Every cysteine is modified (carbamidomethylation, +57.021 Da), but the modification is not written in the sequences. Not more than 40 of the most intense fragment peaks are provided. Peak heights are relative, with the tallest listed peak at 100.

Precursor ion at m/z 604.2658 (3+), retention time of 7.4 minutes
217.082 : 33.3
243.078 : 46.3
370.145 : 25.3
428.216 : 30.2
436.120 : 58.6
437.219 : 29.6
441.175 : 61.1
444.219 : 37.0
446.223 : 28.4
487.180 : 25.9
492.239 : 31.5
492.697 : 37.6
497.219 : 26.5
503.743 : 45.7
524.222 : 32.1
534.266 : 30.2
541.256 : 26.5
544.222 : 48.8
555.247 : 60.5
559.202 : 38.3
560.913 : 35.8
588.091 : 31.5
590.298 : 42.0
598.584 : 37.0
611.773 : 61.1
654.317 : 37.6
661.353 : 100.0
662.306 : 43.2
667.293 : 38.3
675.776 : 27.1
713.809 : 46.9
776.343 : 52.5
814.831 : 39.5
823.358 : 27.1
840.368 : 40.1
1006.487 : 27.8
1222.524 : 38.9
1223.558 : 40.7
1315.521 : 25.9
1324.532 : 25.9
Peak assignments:
y6 661.353
y8++ 446.223
y9 1006.487
y9++ 503.743
y11 1222.524
y11++ 611.773
y12++ 662.306
y14++ 776.343
y15++ 840.368
y8-H2O++ 437.219
b2-NH3 243.078
precursor-NH3+++ 598.584
Peptide: MQNNTTDDETAEKEGK [probable]
PTMs: none
Elemental formula: C70H115N21O33S
Theoretical neutral mass: 1809.7687 Da
Bonds covered: 7 of 15
Observed mass: 1809.776 Da
Residues whose order the peaks leave open: T6-D7, E9-T10, A11-K16

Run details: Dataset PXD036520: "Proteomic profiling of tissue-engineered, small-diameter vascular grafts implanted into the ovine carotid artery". Taxon: Ovis aries. The proteins had been digested by trypsin. Tandem mass spectra were obtained on timsTOF Pro.